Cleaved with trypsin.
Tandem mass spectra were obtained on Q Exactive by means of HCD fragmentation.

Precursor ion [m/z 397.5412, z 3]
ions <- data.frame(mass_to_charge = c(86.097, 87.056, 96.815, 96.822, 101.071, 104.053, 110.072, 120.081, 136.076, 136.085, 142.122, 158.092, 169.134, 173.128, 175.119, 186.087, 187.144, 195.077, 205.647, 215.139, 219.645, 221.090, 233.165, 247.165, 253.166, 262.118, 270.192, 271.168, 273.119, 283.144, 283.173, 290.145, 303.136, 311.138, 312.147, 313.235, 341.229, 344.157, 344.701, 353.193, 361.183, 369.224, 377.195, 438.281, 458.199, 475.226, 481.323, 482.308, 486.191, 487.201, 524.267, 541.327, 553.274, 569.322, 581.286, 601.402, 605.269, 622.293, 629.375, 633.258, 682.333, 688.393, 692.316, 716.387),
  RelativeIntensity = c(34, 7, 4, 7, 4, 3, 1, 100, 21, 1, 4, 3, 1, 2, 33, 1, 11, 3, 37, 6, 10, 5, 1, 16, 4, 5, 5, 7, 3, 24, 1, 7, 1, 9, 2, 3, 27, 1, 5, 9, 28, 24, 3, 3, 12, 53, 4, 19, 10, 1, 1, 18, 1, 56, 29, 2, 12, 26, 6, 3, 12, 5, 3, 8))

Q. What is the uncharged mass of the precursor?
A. M = (m/z − 1.00728) × 3 = 1189.602 Da.

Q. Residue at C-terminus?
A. Arginine, symbol R.

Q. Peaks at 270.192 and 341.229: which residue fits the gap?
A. The match is alanine (A): gap 71.037, residue mass 71.037.

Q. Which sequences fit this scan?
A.
  LRAPMFNADR (prob. 99%)

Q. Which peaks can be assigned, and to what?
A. 86.097 -> imm. L/I, 87.056 -> imm. N, 104.053 -> imm. M, 120.081 -> imm. F, 158.092 -> y1-NH3, 175.119 -> y1, 186.087 -> int(NA), 219.645 -> b4 2+, 253.166 -> b2-NH3, 262.118 -> int(FN), 270.192 -> b2, 273.119 -> y2-NH3, 290.145 -> y2, 303.136 -> y5-NH3 2+, 313.235 -> a3, 341.229 -> b3, 344.157 -> y3-NH3, 361.183 -> y3, 438.281 -> b4, 458.199 -> y4-NH3, 475.226 -> y4, 541.327 -> a5, 569.322 -> b5, 605.269 -> y5-NH3, 622.293 -> y5, 688.393 -> a6, 716.387 -> b6